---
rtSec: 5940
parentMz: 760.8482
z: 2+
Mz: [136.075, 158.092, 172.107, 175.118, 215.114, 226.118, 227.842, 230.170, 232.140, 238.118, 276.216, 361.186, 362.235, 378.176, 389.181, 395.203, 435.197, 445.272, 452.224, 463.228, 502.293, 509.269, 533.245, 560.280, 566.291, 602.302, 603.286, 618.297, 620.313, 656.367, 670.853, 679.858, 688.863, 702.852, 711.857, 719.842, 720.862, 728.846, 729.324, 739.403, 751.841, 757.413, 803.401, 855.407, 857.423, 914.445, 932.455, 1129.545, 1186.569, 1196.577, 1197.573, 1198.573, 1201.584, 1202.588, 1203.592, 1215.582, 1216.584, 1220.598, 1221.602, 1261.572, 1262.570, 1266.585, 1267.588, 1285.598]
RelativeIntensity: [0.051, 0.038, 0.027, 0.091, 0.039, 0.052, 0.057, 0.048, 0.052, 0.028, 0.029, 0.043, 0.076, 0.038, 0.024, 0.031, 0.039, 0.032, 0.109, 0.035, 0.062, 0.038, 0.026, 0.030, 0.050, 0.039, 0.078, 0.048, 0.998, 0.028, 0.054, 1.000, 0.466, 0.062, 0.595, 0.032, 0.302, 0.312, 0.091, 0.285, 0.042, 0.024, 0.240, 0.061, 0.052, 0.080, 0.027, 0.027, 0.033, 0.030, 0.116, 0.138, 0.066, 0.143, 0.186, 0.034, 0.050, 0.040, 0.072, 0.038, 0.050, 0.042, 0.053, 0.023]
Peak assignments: 136.075: imm. Y; 158.092: y1-NH3; 175.118: y1; 215.114: y2-NH3; 226.118: internal PAG; 232.140: y2; 362.235: b1; 378.176: y3-NH3; 389.181: internal PAGY; 395.203: y3; 435.197: y4-NH3; 445.272: b2-CH4SO; 452.224: y4; 502.293: b3-CH4SO; 509.269: b2; 566.291: b3; 603.286: y6-NH3; 620.313: y6; 656.367: b5-CH4SO; 711.857: precursor-H3PO4++; 728.846: precursor-CH4SO++; 751.841: precursor-H2O++; 803.401: b6-H3PO4; 857.423: y9-H3PO4; 914.445: y10-H3PO4
Hits:
1. (tmtpro)-GM(ox)GPGT(ph)PAGYGR (confidence 99%)
PTMs: a TMTpro tag on the N-terminus, oxidation on M2 and phosphorylation on T6; Chemical formula: C55[13C]7H99N16[15N]2O22PS; Calculated monoisotopic mass: 1519.6815 Da; Share of listed intensity explained: 45%; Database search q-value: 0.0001; Protein: Splicing factor, proline- and glutamine-rich (SFPQ, P23246); Protein's organism: Homo sapiens; Neutral mass: 1519.682 Da

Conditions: Sample from Homo sapiens. The protein sample was treated with trypsin for digestion. Method used for fragmentation: HCD.